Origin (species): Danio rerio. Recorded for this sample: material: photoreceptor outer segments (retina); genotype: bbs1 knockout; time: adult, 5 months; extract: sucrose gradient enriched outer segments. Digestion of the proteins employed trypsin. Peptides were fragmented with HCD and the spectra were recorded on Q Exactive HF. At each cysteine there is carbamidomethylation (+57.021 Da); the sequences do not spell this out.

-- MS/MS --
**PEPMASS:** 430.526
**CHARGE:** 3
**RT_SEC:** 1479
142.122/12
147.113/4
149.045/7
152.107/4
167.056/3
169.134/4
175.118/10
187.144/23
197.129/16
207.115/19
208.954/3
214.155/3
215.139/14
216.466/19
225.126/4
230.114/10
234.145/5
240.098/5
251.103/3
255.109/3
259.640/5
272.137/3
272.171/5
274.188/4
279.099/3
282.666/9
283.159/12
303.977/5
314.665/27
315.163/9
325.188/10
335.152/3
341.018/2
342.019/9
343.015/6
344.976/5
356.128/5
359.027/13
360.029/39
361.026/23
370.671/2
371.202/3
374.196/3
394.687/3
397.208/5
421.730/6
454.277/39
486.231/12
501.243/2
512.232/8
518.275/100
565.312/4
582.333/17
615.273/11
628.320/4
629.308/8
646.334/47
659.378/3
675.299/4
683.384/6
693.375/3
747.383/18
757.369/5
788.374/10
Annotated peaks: y1 at 147.113, y2 at 234.145, b2-NH3 at 255.109, b2 at 272.137, b3 at 371.202, y3 at 397.208, b4 at 486.231, y4 at 512.232, b5 at 615.273, y5 at 675.299
ID: DRVDEYDYSK, very likely
Modifications: none | Chemical formula: C55H80N14O22 | Share of listed intensity explained: 8% | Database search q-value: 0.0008 | Source protein: Succinate dehydrogenase [ubiquinone] flavoprotein subunit, mitochondrial (sdha, Q7ZVF3) | Protein positions: 596-605 | Measured neutral mass: 1288.556 Da | Order not fixed by the main ion series: D1-R2